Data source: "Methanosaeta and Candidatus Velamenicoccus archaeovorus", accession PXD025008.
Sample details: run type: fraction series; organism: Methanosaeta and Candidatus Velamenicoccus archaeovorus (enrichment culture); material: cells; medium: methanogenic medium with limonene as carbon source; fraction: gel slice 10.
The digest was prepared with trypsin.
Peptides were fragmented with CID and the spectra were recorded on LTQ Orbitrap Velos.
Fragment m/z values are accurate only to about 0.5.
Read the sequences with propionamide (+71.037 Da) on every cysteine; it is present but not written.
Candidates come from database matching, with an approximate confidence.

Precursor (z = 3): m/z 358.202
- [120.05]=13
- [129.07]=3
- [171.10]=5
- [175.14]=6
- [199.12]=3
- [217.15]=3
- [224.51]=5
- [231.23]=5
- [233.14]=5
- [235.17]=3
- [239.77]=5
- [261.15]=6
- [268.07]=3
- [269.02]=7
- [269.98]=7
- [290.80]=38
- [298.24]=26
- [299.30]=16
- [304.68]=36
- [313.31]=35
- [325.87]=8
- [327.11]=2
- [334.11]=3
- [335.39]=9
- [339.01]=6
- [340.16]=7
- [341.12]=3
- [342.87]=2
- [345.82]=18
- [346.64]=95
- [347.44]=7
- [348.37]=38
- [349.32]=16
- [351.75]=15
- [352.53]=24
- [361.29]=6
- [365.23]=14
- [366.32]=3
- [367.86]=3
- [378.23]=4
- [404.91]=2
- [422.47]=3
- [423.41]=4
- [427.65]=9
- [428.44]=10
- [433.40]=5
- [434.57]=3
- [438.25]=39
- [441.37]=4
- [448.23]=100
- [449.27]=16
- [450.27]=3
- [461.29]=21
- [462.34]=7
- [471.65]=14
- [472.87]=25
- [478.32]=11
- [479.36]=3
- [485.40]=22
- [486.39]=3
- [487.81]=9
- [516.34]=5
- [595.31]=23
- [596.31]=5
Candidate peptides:
* KVHIFSGER 99%
Monoisotopic mass: 1071.5825 Da | Explained intensity: 38% | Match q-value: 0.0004
Assignments:
- Imm-F, 120.05
- y(1), 175.14
- y(5)++, 298.24
- b(5)++, 313.31
- y(6)-H2O++, 345.82
- precursor-H2O+++, 352.53
- y(3), 361.29
- b(3), 365.23
- b(3) M+1, 366.32
- y(4), 448.23
- y(4) M+1, 449.27
- y(8)++, 472.87
- b(4), 478.32
- b(4) M+1, 479.36
- y(5), 595.31
- y(5) M+1, 596.31